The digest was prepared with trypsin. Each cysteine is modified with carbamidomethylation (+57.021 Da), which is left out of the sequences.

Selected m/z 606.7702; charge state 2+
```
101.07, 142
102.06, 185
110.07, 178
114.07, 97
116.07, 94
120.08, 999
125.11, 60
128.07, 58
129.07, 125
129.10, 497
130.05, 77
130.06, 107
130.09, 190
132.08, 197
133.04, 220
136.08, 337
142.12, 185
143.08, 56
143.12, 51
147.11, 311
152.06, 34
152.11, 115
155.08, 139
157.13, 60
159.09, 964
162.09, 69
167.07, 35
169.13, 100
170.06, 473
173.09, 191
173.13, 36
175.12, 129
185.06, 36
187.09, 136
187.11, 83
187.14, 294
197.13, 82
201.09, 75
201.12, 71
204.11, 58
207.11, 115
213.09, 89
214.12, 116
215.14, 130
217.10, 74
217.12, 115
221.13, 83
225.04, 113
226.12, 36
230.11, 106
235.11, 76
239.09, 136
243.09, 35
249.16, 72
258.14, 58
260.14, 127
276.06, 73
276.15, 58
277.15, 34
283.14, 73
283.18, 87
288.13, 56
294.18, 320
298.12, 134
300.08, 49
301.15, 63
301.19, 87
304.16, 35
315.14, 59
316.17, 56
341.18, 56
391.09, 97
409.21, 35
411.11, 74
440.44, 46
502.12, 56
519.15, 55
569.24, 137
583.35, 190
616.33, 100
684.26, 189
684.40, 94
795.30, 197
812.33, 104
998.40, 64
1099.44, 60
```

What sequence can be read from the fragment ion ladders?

The precursor at m/z 606.7702 with charge 2+ has a neutral mass of 1211.526 Da.

y series, C-terminal end first, starting from the mass of water plus a proton (19.018):
y1 147.11: +128.09 = K
y2 294.18: +147.07 = F
y3 409.21: +115.03 = D
y4 569.24: +160.03 = C(+57.02)
y5 684.26: +115.02 = D
y6 812.33: +128.07 = Q
y7 998.40: +186.07 = W
y8 1099.44: +101.04 = T
Delta mass, final y ion to intact peptide (MH+): 113.09 = L/I

This spectrum was matched to LTWQDCDFK, which has a computed mass of 1211.528 Da. Telling L from I takes more than these masses.

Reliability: 99%
Assignments: 101.07 [imm Q] | 120.08 [imm F] | 129.10 [y1-H2O] | 130.09 [y1-NH3] | 133.04 [imm C(cam)] | 147.11 [y1] | 159.09 [imm W] | 187.14 [a2] | 197.13 [b2-H2O] | 215.14 [b2] | 277.15 [y2-NH3] | 294.18 [y2] | 391.09 [int(DCD)] | 409.21 [y3] | 519.15 [int(QDCD)] | 569.24 [y4] | 684.26 [y5] | 795.30 [y6-NH3] | 812.33 [y6] | 998.40 [y7] | 1099.44 [y8]